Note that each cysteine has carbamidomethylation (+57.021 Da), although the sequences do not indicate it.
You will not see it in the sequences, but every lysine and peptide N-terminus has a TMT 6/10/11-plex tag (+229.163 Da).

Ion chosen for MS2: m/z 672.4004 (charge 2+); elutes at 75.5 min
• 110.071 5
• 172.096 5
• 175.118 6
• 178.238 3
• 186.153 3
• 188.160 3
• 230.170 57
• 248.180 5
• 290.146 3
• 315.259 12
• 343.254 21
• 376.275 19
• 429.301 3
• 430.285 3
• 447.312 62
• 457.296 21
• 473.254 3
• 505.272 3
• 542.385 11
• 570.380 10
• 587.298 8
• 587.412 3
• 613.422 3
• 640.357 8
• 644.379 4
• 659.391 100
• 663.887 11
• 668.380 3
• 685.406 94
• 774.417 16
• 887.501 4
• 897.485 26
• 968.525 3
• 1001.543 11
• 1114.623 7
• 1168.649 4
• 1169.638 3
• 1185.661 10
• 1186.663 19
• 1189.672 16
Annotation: y1 +K 376.275, y2 +A 447.312, y4 +PD 659.391, y5 +D 774.417, y6 +I 887.501, y7 +N 1001.543, b1 +L 343.254, b2 +N 457.296, b3 +I 570.380, b4 +D 685.406, b6 +PD 897.485, b7 +A 968.525, y2-17 430.285, b4-17 668.380, a1 315.259, a2 429.301, a3 542.385, precursor-17(2+) 663.887, tag ion 230.170
Proposed peptide: LNIDPDAK (prob. 99%)
PTMs: only the fixed ones; Elemental formula: C54[13C]8H104N12[15N]2O18; Error: +0.0 ppm; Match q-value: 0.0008; Protein match: Histidine kinase/HSP90-like ATPase domain-containing protein (HSP90B1, A0ABI7Y6V5); Measured neutral mass: 1342.786 Da; Cleavage: one end was not made by the enzyme; Residues whose order the peaks leave open: P5-D6

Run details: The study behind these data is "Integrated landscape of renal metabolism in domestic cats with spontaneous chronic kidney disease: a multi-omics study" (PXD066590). Sample from Felis catus. Conditions of this sample: material: kidney cortex. The proteins underwent trypsin digestion. Data were collected on Orbitrap Fusion Lumos.